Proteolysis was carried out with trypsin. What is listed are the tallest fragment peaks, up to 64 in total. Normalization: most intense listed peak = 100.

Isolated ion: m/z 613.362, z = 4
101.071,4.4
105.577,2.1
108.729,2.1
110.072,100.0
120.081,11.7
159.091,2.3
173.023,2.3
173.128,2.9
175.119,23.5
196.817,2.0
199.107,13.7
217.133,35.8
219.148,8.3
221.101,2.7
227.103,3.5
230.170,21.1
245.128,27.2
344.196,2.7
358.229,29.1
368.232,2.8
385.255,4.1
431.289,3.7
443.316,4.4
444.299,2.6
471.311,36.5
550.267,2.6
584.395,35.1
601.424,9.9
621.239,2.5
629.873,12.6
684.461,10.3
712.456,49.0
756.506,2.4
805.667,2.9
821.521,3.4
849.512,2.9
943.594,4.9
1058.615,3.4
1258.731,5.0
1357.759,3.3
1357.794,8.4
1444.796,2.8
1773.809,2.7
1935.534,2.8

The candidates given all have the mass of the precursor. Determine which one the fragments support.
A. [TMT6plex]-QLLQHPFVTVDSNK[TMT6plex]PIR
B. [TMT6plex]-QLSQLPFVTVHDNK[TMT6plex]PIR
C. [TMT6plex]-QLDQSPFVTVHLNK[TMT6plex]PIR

A. Totals of matched b and y ions: 12 for A, 4 for B and 4 for C.

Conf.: almost certain, 99%
Marked peaks: y1 +R (175.119); y3 +PI (385.255); y6 +SNK[TMT6plex] (943.594); y7 +D (1058.615); y9 +TV (1258.731); y9++ (629.873); y10 +V (1357.794); b1 +[TMT6plex]-Q (358.229); b2 +L (471.311); b3 +L (584.395); b4 +Q (712.456); b5 +H (849.512); y3-NH3 (368.232); a2 (443.316); a4 (684.461); a5 (821.521); int. PF-CO (217.133); int. PF (245.128); int. PFV (344.196); imm. Q (101.071); imm. H (110.072); imm. F (120.081); tag ion (230.170)